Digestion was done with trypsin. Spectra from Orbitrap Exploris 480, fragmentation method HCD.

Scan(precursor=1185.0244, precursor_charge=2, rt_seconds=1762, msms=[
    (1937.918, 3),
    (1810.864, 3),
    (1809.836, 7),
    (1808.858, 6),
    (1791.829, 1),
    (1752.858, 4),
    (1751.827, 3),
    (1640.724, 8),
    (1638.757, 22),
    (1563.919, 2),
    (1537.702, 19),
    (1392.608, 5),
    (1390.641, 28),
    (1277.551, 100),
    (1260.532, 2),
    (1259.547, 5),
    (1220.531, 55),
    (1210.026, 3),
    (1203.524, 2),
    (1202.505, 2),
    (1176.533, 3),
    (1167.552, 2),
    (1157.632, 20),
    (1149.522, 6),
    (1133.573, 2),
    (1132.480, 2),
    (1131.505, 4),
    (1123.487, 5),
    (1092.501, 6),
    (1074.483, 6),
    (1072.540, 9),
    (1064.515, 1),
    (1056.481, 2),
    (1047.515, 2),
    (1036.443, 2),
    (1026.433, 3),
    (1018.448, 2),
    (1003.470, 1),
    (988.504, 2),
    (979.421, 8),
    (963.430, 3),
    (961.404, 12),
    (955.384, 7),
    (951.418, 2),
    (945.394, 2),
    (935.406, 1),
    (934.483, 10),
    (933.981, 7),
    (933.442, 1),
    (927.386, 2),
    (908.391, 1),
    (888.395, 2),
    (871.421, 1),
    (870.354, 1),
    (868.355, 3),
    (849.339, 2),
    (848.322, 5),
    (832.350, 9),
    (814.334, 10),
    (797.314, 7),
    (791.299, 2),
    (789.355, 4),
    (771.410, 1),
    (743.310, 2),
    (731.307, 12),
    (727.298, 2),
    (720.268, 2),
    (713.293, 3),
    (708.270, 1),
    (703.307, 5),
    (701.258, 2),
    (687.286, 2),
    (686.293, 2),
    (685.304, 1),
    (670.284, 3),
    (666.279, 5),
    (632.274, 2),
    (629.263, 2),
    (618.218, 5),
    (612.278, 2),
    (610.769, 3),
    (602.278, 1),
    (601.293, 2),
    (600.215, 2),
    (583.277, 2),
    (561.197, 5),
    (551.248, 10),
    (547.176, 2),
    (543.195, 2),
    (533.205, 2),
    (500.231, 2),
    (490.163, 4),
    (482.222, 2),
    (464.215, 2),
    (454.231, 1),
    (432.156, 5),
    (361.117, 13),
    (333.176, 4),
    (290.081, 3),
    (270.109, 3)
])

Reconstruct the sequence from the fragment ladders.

Neutral precursor mass: 2368.034 Da, from m/z 1185.0244 at charge 2+.

Take water plus a proton (19.018) as the start and read the y series from the C-terminus:
y(n) 333.176: +314.158 = a gap, perhaps K + W
y(n) 464.215: +131.039 = M
y(n) 551.248: +87.033 = S
y(n) 666.279: +115.031 = D
y(n) 797.314: +131.035 = M
y(n) 868.355: +71.041 = A
y(n) 955.384: +87.029 = S
y(n) 1026.433: +71.049 = A
y(n) 1123.487: +97.054 = P
y(n) 1220.531: +97.044 = P
y(n) 1277.551: +57.020 = G
y(n) 1390.641: +113.090 = L/I
y(n) 1537.702: +147.061 = F
y(n) 1638.757: +101.055 = T
y(n) 1751.827: +113.070 = L/I
y(n) 1808.858: +57.031 = G
y(n) 1937.918: +129.060 = E
Gap from the last y ion to MH+: 431.12 = unidentified residues

Starting from a proton (1.007), the b series reads from the N-terminus:
b(n) 361.117: +360.110 = unidentified residues
b(n) 432.156: +71.039 = A
b(n) 561.197: +129.041 = E
b(n) 618.218: +57.021 = G
b(n) 731.307: +113.089 = L/I
b(n) 832.350: +101.043 = T
b(n) 979.421: +147.071 = F
b(n) 1092.501: +113.080 = L/I
b(n) 1149.522: +57.021 = G

These singly charged ions give only part of the sequence: [360.110 Da]AEGLTFLGPPASAMDSM[314.158 Da]. L = Leu or Ile.

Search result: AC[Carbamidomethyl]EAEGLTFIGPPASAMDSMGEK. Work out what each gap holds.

AC[Carbamidomethyl]E accounts for the 360.110 gap (calc. 360.110).
GEK accounts for the 314.158 gap (calc. 314.159).
Its calculated mass is 2368.039 Da, and the precursor gives 2368.034.

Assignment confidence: 99%
Assigned peaks: 1277.551 y13, 1220.531 y12, 1390.641 y14, 1638.757 y16, 1537.702 y15, 361.117 b3, 961.404 b9-H2O, 731.307 b7, 814.334 b8-H2O, 551.248 y5, 832.350 b8, 979.421 b9, 955.384 y9, 797.314 y7, 1074.483 b10-H2O, 1092.501 b10, 1808.858 y18, 1149.522 b11, 1123.487 y11, 618.218 b6, 432.156 b4, 703.307 a7, 666.279 y6, 561.197 b5, 1259.547 y13-H2O, 333.176 y3, 1131.505 b11-H2O, 490.163 C[Carbamidomethyl]EAE internal, 868.355 y8, 713.293 b7-H2O, 1176.533 precursor-NH3(2+), 1751.827 y17, 290.081 C[Carbamidomethyl]E internal, 1937.918 y19, 1026.433 y10, 610.769 y12(2+), 1202.505 y12-H2O, 1260.532 y13-NH3, 600.215 b6-H2O, 533.205 a5, 543.195 b5-H2O, 464.215 y4, 1791.829 y18-NH3, 1064.515 a10